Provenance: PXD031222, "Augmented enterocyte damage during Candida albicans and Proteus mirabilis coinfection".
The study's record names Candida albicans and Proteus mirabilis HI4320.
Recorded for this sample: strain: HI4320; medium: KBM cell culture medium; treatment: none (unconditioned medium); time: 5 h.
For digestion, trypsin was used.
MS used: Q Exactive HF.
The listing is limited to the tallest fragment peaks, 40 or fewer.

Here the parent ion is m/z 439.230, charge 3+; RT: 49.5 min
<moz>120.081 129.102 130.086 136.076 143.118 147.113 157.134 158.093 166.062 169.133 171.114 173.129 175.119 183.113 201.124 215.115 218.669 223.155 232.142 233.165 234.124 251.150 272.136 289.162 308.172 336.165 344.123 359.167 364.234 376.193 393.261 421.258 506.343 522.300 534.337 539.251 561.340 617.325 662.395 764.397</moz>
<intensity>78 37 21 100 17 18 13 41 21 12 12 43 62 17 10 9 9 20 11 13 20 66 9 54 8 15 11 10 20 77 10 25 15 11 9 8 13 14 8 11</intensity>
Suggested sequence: IHIGLENYSGGR
Confidence: confident
Molecular formula: C57H90N18O18
Intensity explained: 60%
Neutral mass: 1314.668 Da
Matched peaks:
136.076  immonium Y
376.193  y4
251.150  b2
175.119  y1
289.162  y3
158.093  y1-17
421.258  b4
364.234  b3
223.155  a2
143.118  int(IG-28)
506.343  a5
171.114  int(IG)
232.142  y2
393.261  a4
359.167  y4-17
215.115  y2-17
272.136  y3-17
534.337  b5
308.172  int(HIG)
539.251  y5